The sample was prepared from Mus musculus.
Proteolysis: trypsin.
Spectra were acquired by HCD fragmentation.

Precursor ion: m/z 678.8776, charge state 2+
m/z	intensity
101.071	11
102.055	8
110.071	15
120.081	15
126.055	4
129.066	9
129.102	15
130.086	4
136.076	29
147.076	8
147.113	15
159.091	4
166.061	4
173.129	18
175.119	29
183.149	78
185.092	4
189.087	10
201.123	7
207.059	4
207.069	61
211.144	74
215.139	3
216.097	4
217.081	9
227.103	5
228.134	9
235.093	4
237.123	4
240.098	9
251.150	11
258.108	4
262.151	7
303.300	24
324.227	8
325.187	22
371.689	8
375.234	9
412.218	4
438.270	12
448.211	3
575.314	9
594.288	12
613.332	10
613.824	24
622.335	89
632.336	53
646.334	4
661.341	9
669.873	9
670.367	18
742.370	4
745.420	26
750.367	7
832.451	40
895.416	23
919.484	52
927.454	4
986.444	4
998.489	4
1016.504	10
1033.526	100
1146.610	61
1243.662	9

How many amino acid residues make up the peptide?
The peptide has 13 residues.

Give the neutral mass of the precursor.
1355.741 Da. Working: subtract the proton mass 1.00728 from the m/z, then multiply by 2.

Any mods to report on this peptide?
Modifications to report: none.

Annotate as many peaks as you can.
y1 at 175.119 | y2 at 262.151 | y3 at 375.234 | y5 at 575.314 | y6 at 632.336 | y7 at 745.420 | y8 at 832.451 | y9 at 919.484 | y10 at 1033.526 | y11 at 1146.610 | y12 at 1243.662 | y12++ at 622.335 | b2 at 211.144 | b3 at 324.227 | b4 at 438.270 | y10-NH3 at 1016.504 | y12-H2O++ at 613.332 | y12-NH3++ at 613.824 | a2 at 183.149 | p-H2O++ at 669.873 | p-NH3++ at 670.367 | int(GA-CO) at 101.071 | int(GA) at 129.066 | int(SL-CO) at 173.129 | int(SL) at 201.123 | int(LN) at 228.134 | int(GAE-H2O) at 240.098 | int(GAE) at 258.108 | int(PLN) at 325.187 | int(PLNS) at 412.218 | imm E at 102.055

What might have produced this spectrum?
LPLNSSLGAELSR
Posterior probability: 0.99

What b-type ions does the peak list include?
b2, b3 and b4.